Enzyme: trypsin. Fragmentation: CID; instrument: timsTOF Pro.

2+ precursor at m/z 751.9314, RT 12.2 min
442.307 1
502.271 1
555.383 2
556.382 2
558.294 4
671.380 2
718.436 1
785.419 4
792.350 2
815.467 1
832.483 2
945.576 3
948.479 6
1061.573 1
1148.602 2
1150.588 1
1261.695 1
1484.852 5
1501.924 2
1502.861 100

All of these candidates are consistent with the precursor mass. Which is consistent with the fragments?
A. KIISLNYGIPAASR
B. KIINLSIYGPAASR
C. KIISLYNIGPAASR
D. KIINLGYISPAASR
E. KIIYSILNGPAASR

Select C (KIISLYNIGPAASR).

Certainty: 99%
Assignments: 558.294 [y6] | 671.380 [y7 +I] | 785.419 [y8 +N] | 948.479 [y9 +Y] | 1061.573 [y10 +L] | 1148.602 [y11 +S] | 1261.695 [y12 +I] | 442.307 [b4] | 555.383 [b5 +L] | 718.436 [b6 +Y] | 832.483 [b7 +N] | 945.576 [b8 +I] | 815.467 [b7-NH3] | 1502.861 [parent]